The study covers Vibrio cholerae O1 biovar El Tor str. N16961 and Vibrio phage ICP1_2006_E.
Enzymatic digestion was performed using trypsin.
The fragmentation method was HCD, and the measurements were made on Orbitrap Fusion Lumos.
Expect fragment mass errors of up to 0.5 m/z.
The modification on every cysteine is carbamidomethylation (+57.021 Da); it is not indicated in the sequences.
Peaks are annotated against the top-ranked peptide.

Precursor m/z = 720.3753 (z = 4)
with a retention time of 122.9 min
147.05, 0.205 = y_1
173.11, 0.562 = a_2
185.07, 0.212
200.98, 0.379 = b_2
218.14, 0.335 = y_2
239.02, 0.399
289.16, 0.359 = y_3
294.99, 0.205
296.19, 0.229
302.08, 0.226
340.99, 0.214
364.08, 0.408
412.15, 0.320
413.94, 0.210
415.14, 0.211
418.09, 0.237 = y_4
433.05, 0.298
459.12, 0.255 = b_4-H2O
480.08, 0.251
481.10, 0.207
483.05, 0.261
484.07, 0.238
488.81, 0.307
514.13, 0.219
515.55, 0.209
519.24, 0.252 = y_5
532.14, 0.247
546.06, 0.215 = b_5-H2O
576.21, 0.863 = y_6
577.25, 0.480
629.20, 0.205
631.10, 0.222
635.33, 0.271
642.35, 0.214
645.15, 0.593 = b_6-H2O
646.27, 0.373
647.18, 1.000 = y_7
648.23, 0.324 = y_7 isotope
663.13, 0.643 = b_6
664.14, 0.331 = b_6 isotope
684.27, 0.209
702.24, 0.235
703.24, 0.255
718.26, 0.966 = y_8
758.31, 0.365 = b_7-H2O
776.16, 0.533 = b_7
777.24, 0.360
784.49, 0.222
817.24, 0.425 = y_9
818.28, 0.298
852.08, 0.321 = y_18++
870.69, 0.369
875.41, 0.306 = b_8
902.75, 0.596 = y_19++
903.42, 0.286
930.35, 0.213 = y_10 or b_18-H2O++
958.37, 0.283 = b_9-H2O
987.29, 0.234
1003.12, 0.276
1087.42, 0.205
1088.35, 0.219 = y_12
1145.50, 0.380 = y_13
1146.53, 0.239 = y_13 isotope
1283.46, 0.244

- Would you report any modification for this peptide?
  Yes. On the peptide: oxidation on M3 and oxidation on M14.

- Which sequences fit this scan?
  LSM[Oxidation]ESVLVTVTATM[Oxidation]THGSALVAAGTEAAK
Conf.: 0.98

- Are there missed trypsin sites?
  None.